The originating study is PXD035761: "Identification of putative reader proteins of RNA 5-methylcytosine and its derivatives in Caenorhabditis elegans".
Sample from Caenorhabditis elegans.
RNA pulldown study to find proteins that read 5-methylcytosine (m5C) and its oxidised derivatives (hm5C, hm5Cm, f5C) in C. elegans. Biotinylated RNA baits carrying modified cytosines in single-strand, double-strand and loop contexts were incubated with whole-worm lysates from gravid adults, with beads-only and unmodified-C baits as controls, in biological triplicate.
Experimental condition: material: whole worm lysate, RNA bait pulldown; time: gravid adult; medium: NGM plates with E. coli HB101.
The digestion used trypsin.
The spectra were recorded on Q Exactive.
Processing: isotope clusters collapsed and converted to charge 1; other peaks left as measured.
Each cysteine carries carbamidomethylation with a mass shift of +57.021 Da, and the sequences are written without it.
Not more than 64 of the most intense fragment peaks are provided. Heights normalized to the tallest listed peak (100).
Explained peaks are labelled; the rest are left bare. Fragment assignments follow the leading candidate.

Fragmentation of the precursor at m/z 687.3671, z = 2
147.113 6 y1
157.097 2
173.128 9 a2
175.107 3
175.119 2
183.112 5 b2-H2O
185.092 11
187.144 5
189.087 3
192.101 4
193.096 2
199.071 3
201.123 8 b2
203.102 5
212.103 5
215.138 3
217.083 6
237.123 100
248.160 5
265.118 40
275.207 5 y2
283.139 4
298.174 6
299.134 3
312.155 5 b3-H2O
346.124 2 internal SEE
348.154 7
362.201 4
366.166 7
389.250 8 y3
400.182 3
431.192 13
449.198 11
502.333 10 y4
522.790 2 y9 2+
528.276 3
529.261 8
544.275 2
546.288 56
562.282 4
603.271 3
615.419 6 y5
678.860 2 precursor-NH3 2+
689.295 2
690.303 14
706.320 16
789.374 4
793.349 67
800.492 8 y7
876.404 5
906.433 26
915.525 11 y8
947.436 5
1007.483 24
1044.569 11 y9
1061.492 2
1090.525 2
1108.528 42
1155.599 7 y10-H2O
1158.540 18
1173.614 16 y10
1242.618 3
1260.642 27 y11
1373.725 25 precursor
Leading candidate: LSEEDNAILNKK
Posterior probability: 0.99
Not ruled out: none in contention
Modifications: none
Elemental formula: C58H100N16O22
Precursor mass error: -0.1 ppm
Intensity explained: 23%
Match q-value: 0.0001
Protein match: Small ribosomal subunit protein eS8 (rps-8, P48156)
Species: Caenorhabditis elegans
Observed mass: 1372.720 Da
Order not shown by the fragments: N6-A7